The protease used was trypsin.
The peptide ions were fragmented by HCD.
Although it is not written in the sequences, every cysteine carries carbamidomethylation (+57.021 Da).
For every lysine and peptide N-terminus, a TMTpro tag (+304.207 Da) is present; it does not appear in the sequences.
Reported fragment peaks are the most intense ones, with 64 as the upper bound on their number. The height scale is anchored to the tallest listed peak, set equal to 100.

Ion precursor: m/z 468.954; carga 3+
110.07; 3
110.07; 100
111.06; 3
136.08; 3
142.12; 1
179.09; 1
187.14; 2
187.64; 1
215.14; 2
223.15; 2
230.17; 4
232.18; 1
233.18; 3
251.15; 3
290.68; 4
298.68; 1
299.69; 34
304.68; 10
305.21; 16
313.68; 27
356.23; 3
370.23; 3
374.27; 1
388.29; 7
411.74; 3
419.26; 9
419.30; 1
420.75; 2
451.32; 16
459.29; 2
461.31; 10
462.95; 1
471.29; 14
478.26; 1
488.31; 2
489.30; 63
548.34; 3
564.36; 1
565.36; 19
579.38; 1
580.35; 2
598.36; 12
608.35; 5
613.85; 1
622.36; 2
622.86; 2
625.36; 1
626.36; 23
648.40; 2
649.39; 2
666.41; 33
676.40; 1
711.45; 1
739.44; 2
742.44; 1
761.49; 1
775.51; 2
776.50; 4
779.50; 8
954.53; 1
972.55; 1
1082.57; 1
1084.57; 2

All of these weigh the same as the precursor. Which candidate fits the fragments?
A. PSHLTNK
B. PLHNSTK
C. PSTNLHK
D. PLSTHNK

Choose A, PSHLTNK. b and y ions matched in the spectrum: 11 for A, 2 for B, 3 for C and 4 for D.

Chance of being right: 0.98
Peaks accounted for: 110.07 (immonium H); 187.14 (int. LT-28); 215.14 (int. LT); 223.15 (int. HL-28); 251.15 (int. HL); 304.68 (b3-18^2); 305.21 (cleaved tag); 313.68 (b3^2); 370.23 (b4^2); 374.27 (a1); 411.74 (b5-18^2); 420.75 (b5^2); 451.32 (y1); 461.31 (a2); 462.95 (parent-18^3); 471.29 (b2-18); 489.30 (b2); 548.34 (y2-17); 565.36 (y2); 598.36 (a3); 608.35 (b3-18); 626.36 (b3); 648.40 (y3-18); 649.39 (y3-17); 666.41 (y3); 711.45 (a4); 739.44 (b4); 761.49 (y4-18); 779.50 (y4); 954.53 (b6)